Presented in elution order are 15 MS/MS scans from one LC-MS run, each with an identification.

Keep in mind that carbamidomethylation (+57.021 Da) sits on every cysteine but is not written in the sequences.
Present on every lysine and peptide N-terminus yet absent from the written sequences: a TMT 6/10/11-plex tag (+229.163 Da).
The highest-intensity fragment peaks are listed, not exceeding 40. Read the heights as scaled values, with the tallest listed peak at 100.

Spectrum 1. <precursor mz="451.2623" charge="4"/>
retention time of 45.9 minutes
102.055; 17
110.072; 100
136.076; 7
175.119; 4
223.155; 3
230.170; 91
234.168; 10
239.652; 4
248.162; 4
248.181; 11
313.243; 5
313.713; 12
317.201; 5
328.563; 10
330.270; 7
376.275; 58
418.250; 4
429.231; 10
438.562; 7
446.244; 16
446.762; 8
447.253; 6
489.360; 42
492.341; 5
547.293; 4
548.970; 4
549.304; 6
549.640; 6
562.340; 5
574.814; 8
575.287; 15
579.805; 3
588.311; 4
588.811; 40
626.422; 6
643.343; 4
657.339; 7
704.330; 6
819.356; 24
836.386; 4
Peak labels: y_1 +K (376.275), y_2 +L (489.360), y_3 +H (626.422), y_3++ (313.713), y_4++ +K (492.341), y_4+++ (328.563), b_1 +S (317.201), b_2 +E (446.244), b_3 +E (575.287), b_4 +E (704.330), b_5 +D (819.356), b_6++ +K (588.811), b_7++ +H (657.339), b_7+++ (438.562), b_6-H2O++ (579.805), a_2 (418.250), a_3 (547.293), precursor-H2O++++ (446.762), Imm-E (102.055), Imm-H (110.072), whole tag (230.170)
Likeliest peptide: SEEEDKHLK
Estimated confidence: 0.99
Lower-ranked matches: none
PTMs: only the fixed ones | Chemical formula: C70[13C]12H135N16[15N]3O25 | Calculated monoisotopic mass: 1801.0190 Da | Precursor mass error: +0.6 ppm

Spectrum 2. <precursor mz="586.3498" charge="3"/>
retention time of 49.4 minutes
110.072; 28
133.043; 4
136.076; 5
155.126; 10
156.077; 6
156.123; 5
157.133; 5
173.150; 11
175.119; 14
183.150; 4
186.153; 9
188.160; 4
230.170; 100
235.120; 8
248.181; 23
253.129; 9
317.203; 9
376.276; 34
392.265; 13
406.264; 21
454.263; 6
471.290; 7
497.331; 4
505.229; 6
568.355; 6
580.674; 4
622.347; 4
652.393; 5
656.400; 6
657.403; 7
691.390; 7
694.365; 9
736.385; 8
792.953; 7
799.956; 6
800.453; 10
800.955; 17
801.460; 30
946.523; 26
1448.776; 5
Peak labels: y_1 +K (376.276), y_3 +MD (622.347), y_4 +N (736.385), y_6 +PL (946.523), y_7++ +K (652.393), b_1 +S (317.203), b_2 +H (454.263), b_3++ +K (406.264), b_6++ +PLN (568.355), b_8++ +MD (691.390), precursor-NH3+++ (580.674), Imm-H (110.072), whole tag (230.170)
Likeliest peptide: SHKPLNMDK
Estimated confidence: 0.99
Lower-ranked matches: none
PTMs: only the fixed ones | Chemical formula: C69[13C]12H136N17[15N]3O20S | Calculated monoisotopic mass: 1756.0274 Da | Precursor mass error: +0.1 ppm

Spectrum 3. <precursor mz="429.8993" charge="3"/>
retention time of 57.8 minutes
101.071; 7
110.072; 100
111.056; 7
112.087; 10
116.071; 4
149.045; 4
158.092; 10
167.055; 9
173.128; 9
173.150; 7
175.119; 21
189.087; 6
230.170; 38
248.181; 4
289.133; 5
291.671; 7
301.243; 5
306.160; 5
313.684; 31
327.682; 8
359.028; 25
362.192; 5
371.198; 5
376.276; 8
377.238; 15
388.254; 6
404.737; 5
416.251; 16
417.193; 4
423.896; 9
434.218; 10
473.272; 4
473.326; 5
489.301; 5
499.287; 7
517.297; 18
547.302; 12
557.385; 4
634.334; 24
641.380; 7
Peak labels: y_1 +R (175.119), y_2 +M (306.160), y_3 +Q (434.218), y_4 +L (547.302), y_5 +S (634.334), b_1 +W (416.251), b_2 +T (517.297), b_3++ +H (327.682), b_4++ +S (371.198), y_1-NH3 (158.092), y_2-NH3 (289.133), y_3-NH3 (417.193), b_2-H2O (499.287), b_4-H2O++ (362.192), a_1 (388.254), a_2 (489.301), precursor-H2O+++ (423.896), Imm-Q (101.071), Imm-H (110.072), Imm-R-NH3 (112.087), whole tag (230.170)
Likeliest peptide: WTHSLQMR
Estimated confidence: 0.99
Lower-ranked matches: none
PTMs: only the fixed ones | Chemical formula: C54[13C]4H91N16[15N]O14S | Calculated monoisotopic mass: 1286.6757 Da | Precursor mass error: +0.3 ppm

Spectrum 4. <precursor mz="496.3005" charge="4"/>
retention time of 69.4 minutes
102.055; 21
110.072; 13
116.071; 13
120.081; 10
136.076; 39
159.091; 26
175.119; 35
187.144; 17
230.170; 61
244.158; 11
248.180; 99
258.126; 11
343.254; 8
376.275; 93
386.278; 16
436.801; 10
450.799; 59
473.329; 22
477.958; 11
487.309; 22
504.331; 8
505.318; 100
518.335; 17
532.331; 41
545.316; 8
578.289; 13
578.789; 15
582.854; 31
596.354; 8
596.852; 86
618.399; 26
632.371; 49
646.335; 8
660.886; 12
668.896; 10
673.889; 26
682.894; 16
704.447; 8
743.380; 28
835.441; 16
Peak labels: y_1 +K (376.275), y_2 +E (505.318), y_3 +L (618.399), b_1 +L (343.254), b_3++ +AK (386.278), b_4++ +E (450.799), b_5++ +Y (532.331), b_6++ +E (596.852), b_7++ +A (632.371), b_8++ +T (682.894), y_2-H2O (487.309), y_2-H2O++ (244.158), b_8-H2O++ (673.889), Imm-E (102.055), Imm-Y (136.076), whole tag (230.170)
Likeliest peptide: LAKEYEATLEK
Estimated confidence: 0.99
Lower-ranked matches: none
PTMs: only the fixed ones | Chemical formula: C82[13C]12H155N16[15N]3O26 | Calculated monoisotopic mass: 1981.1704 Da | Precursor mass error: +1.2 ppm

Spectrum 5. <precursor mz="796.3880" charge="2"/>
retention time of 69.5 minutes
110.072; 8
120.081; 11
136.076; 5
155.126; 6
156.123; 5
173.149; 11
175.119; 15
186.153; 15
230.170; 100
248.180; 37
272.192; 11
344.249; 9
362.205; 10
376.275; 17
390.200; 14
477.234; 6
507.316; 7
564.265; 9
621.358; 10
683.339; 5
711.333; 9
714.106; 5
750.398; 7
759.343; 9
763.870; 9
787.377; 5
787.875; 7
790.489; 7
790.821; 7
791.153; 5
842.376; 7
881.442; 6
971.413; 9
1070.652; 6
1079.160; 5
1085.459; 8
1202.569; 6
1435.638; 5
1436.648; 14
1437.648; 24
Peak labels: y_1 +K (376.275), y_2 +M (507.316), y_3 +N (621.358), y_4 +E (750.398), y_5 +M (881.442), y_8 +SSF (1202.569), b_1 +C (390.200), b_2 +S (477.234), b_3 +S (564.265), b_4 +F (711.333), b_5 +M (842.376), b_6 +E (971.413), b_7 +N (1085.459), a_1 (362.205), a_4 (683.339), precursor-H2O++ (787.377), precursor-NH3++ (787.875), Imm-F (120.081), whole tag (230.170)
Likeliest peptide: CSSFMENMK
Estimated confidence: 0.99
Lower-ranked matches: none
PTMs: only the fixed ones | Chemical formula: C61[13C]8H112N14[15N]2O20S3 | Calculated monoisotopic mass: 1590.7610 Da | Precursor mass error: +0.3 ppm

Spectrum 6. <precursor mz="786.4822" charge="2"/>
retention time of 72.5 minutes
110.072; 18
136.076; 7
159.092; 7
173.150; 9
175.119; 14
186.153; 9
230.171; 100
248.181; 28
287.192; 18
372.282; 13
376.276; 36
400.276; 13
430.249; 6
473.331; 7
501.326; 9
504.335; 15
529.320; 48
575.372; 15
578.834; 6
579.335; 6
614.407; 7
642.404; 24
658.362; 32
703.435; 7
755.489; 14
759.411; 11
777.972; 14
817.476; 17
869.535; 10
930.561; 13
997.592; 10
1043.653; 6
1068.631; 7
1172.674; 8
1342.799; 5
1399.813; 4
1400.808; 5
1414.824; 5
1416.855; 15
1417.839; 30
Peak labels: y_1 +K (376.276), y_2 +Q (504.335), y_3 +A (575.372), y_4 +Q (703.435), y_5 +N (817.476), y_6 +L (930.561), y_7 +I (1043.653), y_8 +E (1172.674), b_1 +G (287.192), b_2 +I (400.276), b_3 +E (529.320), b_4 +I (642.404), b_5 +L (755.489), b_6 +N (869.535), b_7 +Q (997.592), b_8 +A (1068.631), a_2 (372.282), a_3 (501.326), a_4 (614.407), precursor-NH3++ (777.972), whole tag (230.171)
Likeliest peptide: GIEILNQAQK
Estimated confidence: 0.99
Lower-ranked matches: none
PTMs: only the fixed ones | Chemical formula: C64[13C]8H124N16[15N]2O20 | Calculated monoisotopic mass: 1570.9448 Da | Precursor mass error: +3.2 ppm

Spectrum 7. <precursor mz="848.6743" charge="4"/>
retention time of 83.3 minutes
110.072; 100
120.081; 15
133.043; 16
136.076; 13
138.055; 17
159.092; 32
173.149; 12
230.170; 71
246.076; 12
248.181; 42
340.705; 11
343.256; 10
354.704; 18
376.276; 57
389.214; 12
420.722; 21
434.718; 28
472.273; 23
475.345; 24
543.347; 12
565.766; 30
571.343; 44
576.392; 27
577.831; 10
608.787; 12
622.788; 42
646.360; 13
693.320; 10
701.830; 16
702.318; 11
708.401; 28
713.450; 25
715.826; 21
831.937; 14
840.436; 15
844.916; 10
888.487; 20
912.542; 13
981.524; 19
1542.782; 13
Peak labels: y_1 +K (376.276), y_2 +V (475.345), y_3 +T (576.392), y_4 +H (713.450), y_6 +AQ (912.542), y_8++ +NQ (577.831), y_9++ +H (646.360), y_12++ +EEL (831.937), y_13++ +L (888.487), y_14++ +W (981.524), b_2 +QN (472.273), b_3 +V (571.343), b_4 +H (708.401), b_4++ (354.704), b_5++ +C (434.718), b_7++ +FD (565.766), b_8++ +N (622.788), b_9++ +W (715.826), a_3 (543.347), Imm-H (110.072), Imm-F (120.081), Imm-C(cam) (133.043), Imm-W (159.092), whole tag (230.170)
Likeliest peptide: QNVHCFDNWWLEELHNQAQHTVK
Estimated confidence: 0.99
Lower-ranked matches: none
PTMs: only the fixed ones | Chemical formula: C146[13C]8H225N41[15N]2O42S | Calculated monoisotopic mass: 3390.6722 Da | Precursor mass error: -1.2 ppm

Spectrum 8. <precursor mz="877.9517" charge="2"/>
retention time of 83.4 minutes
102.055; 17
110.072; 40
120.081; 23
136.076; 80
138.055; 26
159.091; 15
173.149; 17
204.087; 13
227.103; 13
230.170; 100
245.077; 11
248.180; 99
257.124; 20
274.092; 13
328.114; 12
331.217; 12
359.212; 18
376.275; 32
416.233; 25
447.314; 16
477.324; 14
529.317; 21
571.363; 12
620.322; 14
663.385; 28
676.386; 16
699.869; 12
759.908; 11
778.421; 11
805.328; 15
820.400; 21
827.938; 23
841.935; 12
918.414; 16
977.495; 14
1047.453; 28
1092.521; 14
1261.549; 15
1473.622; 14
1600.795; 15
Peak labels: y_1 +K (376.275), y_2 +T (477.324), y_4 +GE (663.385), y_5 +D (778.421), b_2 +GE (416.233), b_3 +L (529.317), b_4 +F (676.386), b_6 +WD (977.495), b_7 +D (1092.521), Imm-E (102.055), Imm-F (120.081), Imm-W (159.091), whole tag (230.170)
Likeliest peptide: GELFWDDGETK
Estimated confidence: 0.98
Lower-ranked matches: none
PTMs: only the fixed ones | Chemical formula: C74[13C]8H121N15[15N]2O25 | Calculated monoisotopic mass: 1753.8929 Da | Precursor mass error: -2.3 ppm

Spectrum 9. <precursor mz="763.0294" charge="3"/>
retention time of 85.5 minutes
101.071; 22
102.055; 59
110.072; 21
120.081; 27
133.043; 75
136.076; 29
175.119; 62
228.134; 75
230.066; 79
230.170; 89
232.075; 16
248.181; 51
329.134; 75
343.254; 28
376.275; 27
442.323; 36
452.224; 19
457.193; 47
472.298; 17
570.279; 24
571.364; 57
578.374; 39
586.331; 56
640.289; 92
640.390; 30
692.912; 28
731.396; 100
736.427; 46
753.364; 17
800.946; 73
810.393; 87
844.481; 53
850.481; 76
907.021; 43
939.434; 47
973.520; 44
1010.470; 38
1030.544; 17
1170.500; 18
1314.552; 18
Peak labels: y_1 +R (175.119), y_3 +NY (452.224), y_5 +GM (640.289), y_6 +L (753.364), y_7 +G (810.393), y_8 +E (939.434), y_9 +A (1010.470), y_10 +C (1170.500), y_12 +GS (1314.552), b_1 +L (343.254), b_2 +V (442.323), b_3 +E (571.364), b_4 +C (731.396), b_5 +L (844.481), b_6 +E (973.520), b_7 +G (1030.544), int. GLG (228.134), int. CA (232.075), Imm-E (102.055), Imm-C(cam) (133.043), Imm-Y (136.076), whole tag (230.170)
Likeliest peptide: LVECLEGSCAEGLGMNYR
Estimated confidence: 0.99
Lower-ranked matches: none
PTMs: only the fixed ones | Chemical formula: C92[13C]4H156N25[15N]O32S3 | Calculated monoisotopic mass: 2286.0646 Da | Precursor mass error: +0.8 ppm

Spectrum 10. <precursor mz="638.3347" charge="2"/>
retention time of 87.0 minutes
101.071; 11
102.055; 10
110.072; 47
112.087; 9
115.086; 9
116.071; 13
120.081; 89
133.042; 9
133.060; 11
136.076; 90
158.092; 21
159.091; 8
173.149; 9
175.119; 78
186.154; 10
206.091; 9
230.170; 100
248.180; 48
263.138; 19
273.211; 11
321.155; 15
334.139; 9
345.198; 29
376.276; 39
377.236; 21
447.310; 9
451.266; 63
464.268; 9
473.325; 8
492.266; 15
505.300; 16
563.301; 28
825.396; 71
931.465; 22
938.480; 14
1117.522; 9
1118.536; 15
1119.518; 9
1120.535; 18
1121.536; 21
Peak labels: y_1 +R (175.119), y_3 +LY (451.266), y_7 (931.465), b_1 +D (345.198), b_2 +F (492.266), b_3 +A (563.301), b_5 +FD (825.396), b_6 +L (938.480), y_1-NH3 (158.092), y_2-NH3 (321.155), a_2 (464.268), int. AFD (334.139), Imm-R-NH3 (112.087), Imm-F (120.081), Imm-Y (136.076), whole tag (230.170)
Likeliest peptide: DFAFDLYR
Estimated confidence: 0.99
Lower-ranked matches: none
PTMs: only the fixed ones | Chemical formula: C58[13C]4H87N12[15N]O16 | Calculated monoisotopic mass: 1274.6498 Da | Precursor mass error: +3.9 ppm

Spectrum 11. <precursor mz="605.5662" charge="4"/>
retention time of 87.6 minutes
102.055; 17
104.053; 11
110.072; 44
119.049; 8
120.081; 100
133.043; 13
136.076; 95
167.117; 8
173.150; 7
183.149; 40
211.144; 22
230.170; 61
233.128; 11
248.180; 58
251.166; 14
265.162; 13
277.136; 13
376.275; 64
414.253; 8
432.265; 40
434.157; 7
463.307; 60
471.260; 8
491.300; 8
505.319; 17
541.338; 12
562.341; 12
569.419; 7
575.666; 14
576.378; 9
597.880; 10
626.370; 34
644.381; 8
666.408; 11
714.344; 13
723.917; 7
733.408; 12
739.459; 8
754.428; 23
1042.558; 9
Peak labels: y_1 +K (376.275), y_2 +S (463.307), y_4 +LY (739.459), b_2 +TT (432.265), b_4 +PP (626.370), b_5 +Q (754.428), b_2-H2O (414.253), Imm-E (102.055), Imm-F (120.081), Imm-Y (136.076), whole tag (230.170)
Likeliest peptide: TTPPQLDEDGSYFLYSK
Estimated confidence: 0.90
Lower-ranked matches: none
PTMs: only the fixed ones | Chemical formula: C105[13C]8H169N21[15N]2O35 | Calculated monoisotopic mass: 2418.2361 Da | Precursor mass error: -0.1 ppm

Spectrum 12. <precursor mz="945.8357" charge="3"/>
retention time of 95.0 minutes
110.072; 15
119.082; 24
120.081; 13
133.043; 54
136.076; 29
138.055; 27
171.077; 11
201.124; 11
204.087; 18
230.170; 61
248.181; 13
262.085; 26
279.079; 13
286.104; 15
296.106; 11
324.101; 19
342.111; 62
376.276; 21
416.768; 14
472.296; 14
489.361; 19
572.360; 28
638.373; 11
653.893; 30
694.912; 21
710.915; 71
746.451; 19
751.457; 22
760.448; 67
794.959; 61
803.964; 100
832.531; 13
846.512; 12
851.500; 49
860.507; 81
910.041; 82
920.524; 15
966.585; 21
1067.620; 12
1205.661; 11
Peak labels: y_2 +CY (342.111), b_4 (832.531), b_4++ (416.768), b_7++ +PTL (572.360), b_8++ +Y (653.893), b_9++ +N (710.915), b_10++ +V (760.448), b_11++ +S (803.964), b_12++ +L (860.507), b_13++ +V (910.041), b_14++ +L (966.585), b_16++ +SD (1067.620), y_2-H2O (324.101), b_11-H2O++ (794.959), b_12-H2O++ (851.500), int. SL (201.124), int. TC (262.085), Imm-C(cam) (133.043), Imm-Y (136.076), whole tag (230.170)
Likeliest peptide: STGKPTLYNVSLVLSDTASTCY
Estimated confidence: 0.99
Lower-ranked matches: none
PTMs: only the fixed ones | Chemical formula: C119[13C]8H205N27[15N]2O41S | Calculated monoisotopic mass: 2834.4778 Da | Precursor mass error: +2.6 ppm

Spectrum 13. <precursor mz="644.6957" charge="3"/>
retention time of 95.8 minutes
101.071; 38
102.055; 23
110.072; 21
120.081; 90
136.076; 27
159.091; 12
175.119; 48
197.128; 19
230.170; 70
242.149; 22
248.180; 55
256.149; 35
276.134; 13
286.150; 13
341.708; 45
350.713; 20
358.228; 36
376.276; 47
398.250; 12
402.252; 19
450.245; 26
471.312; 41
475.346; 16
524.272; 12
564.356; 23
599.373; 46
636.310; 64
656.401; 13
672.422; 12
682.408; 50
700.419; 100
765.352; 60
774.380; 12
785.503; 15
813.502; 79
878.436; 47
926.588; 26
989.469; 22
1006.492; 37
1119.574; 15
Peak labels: y_1 +R (175.119), y_3 +FQ (450.245), y_5 +GE (636.310), y_6 +E (765.352), y_7 +L (878.436), y_8 +Q (1006.492), y_9 +I (1119.574), b_1 +Q (358.228), b_2 +L (471.312), b_3 +Q (599.373), b_4 +T (700.419), b_5 +L (813.502), b_6 +I (926.588), y_2-NH3 (286.150), y_8-NH3 (989.469), b_4-H2O (682.408), a_4 (672.422), a_5 (785.503), int. LQ (242.149), int. FQ (276.134), Imm-Q (101.071), Imm-E (102.055), Imm-F (120.081), whole tag (230.170)
Likeliest peptide: QLQTLIQLEGEFQR
Estimated confidence: 0.99
Lower-ranked matches: none
PTMs: only the fixed ones | Chemical formula: C83[13C]4H143N22[15N]O26 | Calculated monoisotopic mass: 1931.0679 Da | Precursor mass error: -1.4 ppm

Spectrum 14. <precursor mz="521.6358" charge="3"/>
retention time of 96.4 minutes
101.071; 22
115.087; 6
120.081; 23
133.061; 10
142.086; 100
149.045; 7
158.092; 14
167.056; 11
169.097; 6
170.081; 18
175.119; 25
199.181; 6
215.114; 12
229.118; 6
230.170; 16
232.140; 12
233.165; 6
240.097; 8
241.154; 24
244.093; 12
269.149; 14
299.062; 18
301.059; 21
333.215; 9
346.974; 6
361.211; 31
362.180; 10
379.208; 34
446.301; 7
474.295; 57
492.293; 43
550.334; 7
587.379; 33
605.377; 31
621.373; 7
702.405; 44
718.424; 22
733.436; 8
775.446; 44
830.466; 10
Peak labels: y_1 +R (175.119), y_2 +G (232.140), y_3 +F (379.208), y_4 +L (492.293), y_5 +L (605.377), y_6 +Q (733.436), b_1 +M (361.211), b_2 +L (474.295), b_3 +L (587.379), b_4 +D (702.405), b_5 +Q (830.466), y_1-NH3 (158.092), y_2-NH3 (215.114), y_3-NH3 (362.180), a_1 (333.215), a_2 (446.301), int. LD (229.118), int. DQ (244.093), Imm-Q (101.071), Imm-F (120.081), whole tag (230.170)
Likeliest peptide: MLLDQQLLFGR
Estimated confidence: 0.99
Lower-ranked matches: none
PTMs: only the fixed ones | Chemical formula: C68[13C]4H120N17[15N]O18S | Calculated monoisotopic mass: 1561.8853 Da | Precursor mass error: +0.2 ppm

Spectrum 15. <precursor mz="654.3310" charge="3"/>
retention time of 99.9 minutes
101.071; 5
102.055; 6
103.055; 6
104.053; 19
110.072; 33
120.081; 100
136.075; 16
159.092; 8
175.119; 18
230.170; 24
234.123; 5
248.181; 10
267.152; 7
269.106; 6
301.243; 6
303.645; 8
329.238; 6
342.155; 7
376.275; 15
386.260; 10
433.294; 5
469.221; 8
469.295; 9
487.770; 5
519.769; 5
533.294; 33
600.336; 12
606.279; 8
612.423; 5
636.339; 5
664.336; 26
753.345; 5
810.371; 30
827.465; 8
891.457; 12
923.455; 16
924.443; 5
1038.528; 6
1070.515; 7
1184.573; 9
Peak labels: y_1 +R (175.119), y_3 +MY (469.221), y_4 +H (606.279), y_4++ (303.645), y_5 +F (753.345), y_6 +G (810.371), y_7 +L (923.455), y_8 +F (1070.515), y_9 +N (1184.573), b_1 +V (329.238), b_2 +G (386.260), b_3 +M[Oxidation] (533.294), b_4 +M (664.336), b_6 +LN (891.457), b_7 +F (1038.528), b_3-CH4SO (469.295), b_4-CH4SO (600.336), b_6-CH4SO (827.465), a_1 (301.243), a_4 (636.339), int. HM (269.106), int. GFH (342.155), Imm-M (104.053), Imm-H (110.072), Imm-F (120.081), Imm-Y (136.075), whole tag (230.170)
Likeliest peptide: VGM[Oxidation]MLNFLGFHMYR
Estimated confidence: 0.99
Lower-ranked matches: none
PTMs: oxidation on M3 | Chemical formula: C87[13C]4H138N21[15N]O20S3 | Calculated monoisotopic mass: 1959.9724 Da | Precursor mass error: -0.6 ppm

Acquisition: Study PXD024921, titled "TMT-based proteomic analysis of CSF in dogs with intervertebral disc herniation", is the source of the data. Species: Canis lupus familiaris. Experimental condition: material: cerebrospinal fluid; multiplexed groups: intervertebral disc herniation and healthy control, with pooled internal standard. The digesting enzyme was trypsin. MS/MS acquired on Q Exactive Plus.